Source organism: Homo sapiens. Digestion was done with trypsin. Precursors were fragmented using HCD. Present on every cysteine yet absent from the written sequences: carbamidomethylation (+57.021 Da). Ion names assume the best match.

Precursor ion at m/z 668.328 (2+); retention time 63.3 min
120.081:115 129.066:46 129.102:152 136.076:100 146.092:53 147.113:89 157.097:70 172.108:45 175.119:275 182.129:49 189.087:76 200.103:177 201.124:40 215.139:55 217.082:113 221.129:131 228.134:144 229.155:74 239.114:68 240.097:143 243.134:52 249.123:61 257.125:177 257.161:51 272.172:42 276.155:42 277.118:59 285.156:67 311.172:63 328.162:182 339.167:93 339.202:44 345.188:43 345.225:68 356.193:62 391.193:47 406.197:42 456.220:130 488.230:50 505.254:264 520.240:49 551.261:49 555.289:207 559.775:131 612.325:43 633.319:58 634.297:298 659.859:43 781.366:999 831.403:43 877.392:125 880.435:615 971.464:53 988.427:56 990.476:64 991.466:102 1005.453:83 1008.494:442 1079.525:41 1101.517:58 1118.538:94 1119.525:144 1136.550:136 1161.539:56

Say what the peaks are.
175.119 (y1 +R); 345.225 (y3 +AV); 505.254 (y4 +C); 634.297 (y5 +E); 781.366 (y6 +F); 880.435 (y7 +V); 1008.494 (y8 +Q); 1136.550 (y9 +Q); 200.103 (b2 +(carb)-GV); 328.162 (b3 +Q); 456.220 (b4 +Q); 555.289 (b5 +V); 831.403 (b7 +FE); 1161.539 (b10 +CAV); 257.161 (y2-NH3); 488.230 (y4-NH3); 990.476 (y8-H2O); 991.466 (y8-NH3); 1118.538 (y9-H2O); 1119.525 (y9-NH3); 559.775 (y9-H2O^2); 172.108 (a2); 228.134 (int. VQ); 249.123 (int. FE-CO); 257.125 (int. QQ); 277.118 (int. FE); 356.193 (int. VQQ); 120.081 (imm F)

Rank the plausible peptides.
(carb)-GVQQVFECAVR (99%)

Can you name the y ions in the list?
y1, y3, y4, y5, y6, y7, y8 and y9.